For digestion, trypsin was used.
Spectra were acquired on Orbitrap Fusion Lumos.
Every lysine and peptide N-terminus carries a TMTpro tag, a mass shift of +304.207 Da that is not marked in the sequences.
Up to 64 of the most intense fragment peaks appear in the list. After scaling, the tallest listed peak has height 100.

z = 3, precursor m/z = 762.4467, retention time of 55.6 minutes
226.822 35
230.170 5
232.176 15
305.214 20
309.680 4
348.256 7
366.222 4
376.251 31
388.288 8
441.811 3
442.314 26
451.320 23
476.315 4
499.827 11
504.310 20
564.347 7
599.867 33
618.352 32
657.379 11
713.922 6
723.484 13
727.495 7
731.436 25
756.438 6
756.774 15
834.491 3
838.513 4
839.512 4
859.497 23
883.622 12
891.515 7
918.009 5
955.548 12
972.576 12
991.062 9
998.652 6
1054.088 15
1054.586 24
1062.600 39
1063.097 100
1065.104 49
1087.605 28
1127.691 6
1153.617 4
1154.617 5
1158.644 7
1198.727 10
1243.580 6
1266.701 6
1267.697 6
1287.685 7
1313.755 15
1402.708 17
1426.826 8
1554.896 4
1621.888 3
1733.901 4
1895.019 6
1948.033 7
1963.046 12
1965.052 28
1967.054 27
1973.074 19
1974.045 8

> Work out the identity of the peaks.
- y1, 451.320
- y2, 883.622
- y2^2, 442.314
- y3, 998.652
- y3^2, 499.827
- y4, 1127.691
- y4^2, 564.347
- y5, 1198.727
- y5^2, 599.867
- y6, 1313.755
- y6^2, 657.379
- y7, 1426.826
- y7^2, 713.922
- y8, 1554.896
- y9^2, 834.491
- y10^2, 891.515
- y11^2, 955.548
- b1, 376.251
- b2, 504.310
- b3, 618.352
- b4, 731.436
- b5, 859.497
- b6, 972.576
- b7, 1087.605
- b8, 1158.644
- b9, 1287.685
- b10, 1402.708
- b11^2, 918.009
- a1, 348.256
- a2, 476.315
- prec-H2O^3, 756.438
- prec-NH3^3, 756.774
- intact tag, 305.214

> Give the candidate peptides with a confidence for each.
AQNLQLDAEDKK [very strong, 99%]

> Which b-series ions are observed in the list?
b1, b2, b3, b4, b5, b6, b7, b8, b9, b10 and b11.

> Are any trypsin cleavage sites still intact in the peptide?
Cleavage was missed after K11, for a total of 1.

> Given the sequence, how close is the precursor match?
We calculate m/z 762.4476, so the error is -1.1 ppm.